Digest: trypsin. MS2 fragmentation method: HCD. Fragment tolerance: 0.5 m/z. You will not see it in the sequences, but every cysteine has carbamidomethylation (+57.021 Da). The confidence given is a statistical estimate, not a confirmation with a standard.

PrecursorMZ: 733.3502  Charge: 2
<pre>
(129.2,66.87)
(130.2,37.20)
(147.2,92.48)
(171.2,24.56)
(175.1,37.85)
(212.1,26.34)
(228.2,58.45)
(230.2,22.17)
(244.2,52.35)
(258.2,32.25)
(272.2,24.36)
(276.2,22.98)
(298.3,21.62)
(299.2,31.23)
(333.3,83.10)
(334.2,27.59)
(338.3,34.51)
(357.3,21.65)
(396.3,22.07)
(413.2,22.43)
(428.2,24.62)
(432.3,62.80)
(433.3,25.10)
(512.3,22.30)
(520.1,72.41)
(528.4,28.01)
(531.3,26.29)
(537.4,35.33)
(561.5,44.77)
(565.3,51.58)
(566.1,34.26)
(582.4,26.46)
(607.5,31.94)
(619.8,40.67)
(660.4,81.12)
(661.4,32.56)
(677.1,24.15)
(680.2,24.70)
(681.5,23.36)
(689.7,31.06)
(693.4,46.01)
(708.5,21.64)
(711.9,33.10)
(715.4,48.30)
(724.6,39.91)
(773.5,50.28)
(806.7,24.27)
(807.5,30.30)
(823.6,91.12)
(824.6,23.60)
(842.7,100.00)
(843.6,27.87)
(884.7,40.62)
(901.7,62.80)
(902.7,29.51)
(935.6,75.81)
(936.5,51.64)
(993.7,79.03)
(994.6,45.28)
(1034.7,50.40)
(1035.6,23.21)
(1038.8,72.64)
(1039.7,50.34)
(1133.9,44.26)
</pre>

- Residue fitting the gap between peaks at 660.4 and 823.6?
  Here the gap is 163.2, a match for tyrosine (Y) with its residue mass of 163.1.

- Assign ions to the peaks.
  175.1 y1, 244.2 b2, 432.3 y3, 433.3 y3 M+1, 512.3 b5-H2O, 561.5 y4 or y9++, 660.4 y5, 661.4 y5 M+1, 724.6 prec-H2O++, 806.7 b7, 823.6 y6, 824.6 y6 M+1, 993.7 y8, 994.6 y8 M+1, 1034.7 b9, 1035.6 b9 M+1

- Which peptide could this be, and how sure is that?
  1) ENTQGLYVEQER | 0.99

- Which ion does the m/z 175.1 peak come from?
  The signal at m/z 175.1 is annotated y1: the last residue (R), charge 1+.

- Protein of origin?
  Isocitrate/homoisocitrate dehydrogenase (DR_1674, Q9RTT2), residues 121 to 132.